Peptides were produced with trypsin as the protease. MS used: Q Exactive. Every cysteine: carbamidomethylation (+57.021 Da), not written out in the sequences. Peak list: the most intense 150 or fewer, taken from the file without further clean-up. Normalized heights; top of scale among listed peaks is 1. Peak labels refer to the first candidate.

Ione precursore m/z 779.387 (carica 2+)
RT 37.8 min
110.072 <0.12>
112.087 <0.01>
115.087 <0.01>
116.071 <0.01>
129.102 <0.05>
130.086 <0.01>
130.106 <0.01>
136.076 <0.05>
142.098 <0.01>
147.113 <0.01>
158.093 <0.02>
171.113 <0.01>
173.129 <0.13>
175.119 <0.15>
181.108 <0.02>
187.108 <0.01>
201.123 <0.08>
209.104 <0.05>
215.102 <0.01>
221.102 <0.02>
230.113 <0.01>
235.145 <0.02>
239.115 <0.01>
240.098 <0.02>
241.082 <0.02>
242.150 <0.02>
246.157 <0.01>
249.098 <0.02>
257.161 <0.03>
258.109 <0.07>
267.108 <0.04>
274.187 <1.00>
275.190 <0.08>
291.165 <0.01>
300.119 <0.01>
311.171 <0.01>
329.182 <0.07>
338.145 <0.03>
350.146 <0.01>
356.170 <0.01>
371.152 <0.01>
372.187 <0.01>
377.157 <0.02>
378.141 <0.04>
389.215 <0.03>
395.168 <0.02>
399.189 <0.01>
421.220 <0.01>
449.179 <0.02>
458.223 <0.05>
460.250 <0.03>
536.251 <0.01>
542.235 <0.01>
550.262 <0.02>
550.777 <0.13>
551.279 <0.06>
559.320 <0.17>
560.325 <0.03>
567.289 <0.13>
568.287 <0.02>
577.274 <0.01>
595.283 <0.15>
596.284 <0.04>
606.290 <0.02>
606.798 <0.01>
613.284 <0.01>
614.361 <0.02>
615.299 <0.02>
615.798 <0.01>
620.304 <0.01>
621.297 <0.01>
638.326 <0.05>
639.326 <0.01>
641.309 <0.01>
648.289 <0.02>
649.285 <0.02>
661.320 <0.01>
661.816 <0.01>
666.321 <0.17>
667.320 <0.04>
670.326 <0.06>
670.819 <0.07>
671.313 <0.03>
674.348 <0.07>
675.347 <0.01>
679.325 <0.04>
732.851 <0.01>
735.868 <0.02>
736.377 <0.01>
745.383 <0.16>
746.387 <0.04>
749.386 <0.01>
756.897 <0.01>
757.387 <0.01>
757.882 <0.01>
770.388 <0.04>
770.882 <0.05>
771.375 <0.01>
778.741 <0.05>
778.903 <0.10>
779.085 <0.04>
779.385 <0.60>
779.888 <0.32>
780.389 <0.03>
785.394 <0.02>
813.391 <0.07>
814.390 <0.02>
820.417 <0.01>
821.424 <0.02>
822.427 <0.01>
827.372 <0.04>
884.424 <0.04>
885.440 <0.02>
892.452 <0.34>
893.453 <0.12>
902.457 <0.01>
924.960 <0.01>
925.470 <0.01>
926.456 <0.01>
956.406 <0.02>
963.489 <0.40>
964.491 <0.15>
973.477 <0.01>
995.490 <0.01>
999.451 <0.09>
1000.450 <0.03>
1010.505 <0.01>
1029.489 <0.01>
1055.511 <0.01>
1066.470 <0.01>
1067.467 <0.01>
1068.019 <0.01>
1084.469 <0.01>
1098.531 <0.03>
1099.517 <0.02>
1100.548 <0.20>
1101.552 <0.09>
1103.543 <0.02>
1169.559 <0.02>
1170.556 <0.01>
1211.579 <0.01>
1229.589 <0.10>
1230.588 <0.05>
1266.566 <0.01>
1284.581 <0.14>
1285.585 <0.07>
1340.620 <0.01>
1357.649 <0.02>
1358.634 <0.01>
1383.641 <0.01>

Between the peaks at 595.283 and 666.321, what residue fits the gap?
Gap: 71.038 | Match: alanine (A) | Residue mass: 71.037

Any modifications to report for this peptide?
No, there is none to report.

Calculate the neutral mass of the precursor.
(m/z − 1.00728) × 2 = 1556.759 Da.

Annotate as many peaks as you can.
175.119 (y1 +R), 274.187 (y2 +V), 389.215 (y3 +D), 460.250 (y4 +A), 559.320 (y5 +V), 674.348 (y6 +D), 745.383 (y7 +A), 892.452 (y8 +F), 963.489 (y9 +A), 1100.548 (y10 +H), 550.777 (y10 2+), 1229.589 (y11 +E), 615.299 (y11 2+), 1357.649 (y12 +Q), 679.325 (y12 2+), 735.868 (y13 2+ +L), 201.123 (b2 +SL), 329.182 (b3 +Q), 458.223 (b4 +E), 595.283 (b5 +H), 666.321 (b6 +A), 813.391 (b7 +F), 884.424 (b8 +A), 999.451 (b9 +D), 1098.531 (b10 +V), 1169.559 (b11 +A), 1284.581 (b12 +D), 1383.641 (b13 +V), 158.093 (y1-NH3), 257.161 (y2-NH3), 372.187 (y3-NH3), 1211.579 (y11-H2O), 606.290 (y11-H2O 2+), 1340.620 (y12-NH3), 670.326 (y12-H2O 2+), 670.819 (y12-NH3 2+), 311.171 (b3-H2O), 577.274 (b5-H2O), 1266.566 (b12-H2O), 173.129 (a2), 567.289 (a5), 638.326 (a6), 785.394 (a7), 770.388 (precursor-H2O 2+), 779.385 (precursor 2+), 171.113 (int(VA)), 181.108 (int(HA-CO)), 187.108 (int(DV-CO)), 209.104 (int(HA)), 215.102 (int(DV)), 230.113 (int(QE-CO)), 239.115 (int(EH-CO)), 240.098 (int(QE-H2O)), 242.150 (int(LQ)), 249.098 (int(EH-H2O)), 258.109 (int(QE)), 267.108 (int(EH)), 338.145 (int(EHA)), 356.170 (int(HAF)), 377.157 (int(QEH-H2O)), 395.168 (int(QEH)), 110.072 (imm(H)), 112.087 (imm(R-NH3)), 275.190 (y2 iso1), 551.279 (y10 2+ iso1), 560.325 (y5 iso1), 568.287 (a5 iso1), 596.284 (b5 iso1), 615.798 (y11 2+ iso1), 639.326 (a6 iso1), 667.320 (b6 iso1), 675.347 (y6 iso1), 746.387 (y7 iso1), 779.888 (precursor 2+ iso1), 780.389 (precursor 2+ iso2), 814.390 (b7 iso1), 893.453 (y8 iso1), 964.491 (y9 iso1), 1000.450 (b9 iso1), 1101.552 (y10 iso1), 1170.556 (b11 iso1), 1230.588 (y11 iso1), 1285.585 (b12 iso1)

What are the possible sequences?
SLQEHAFADVADVR
Est. probability: 0.99
Also possible: none close

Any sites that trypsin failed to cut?
None were missed.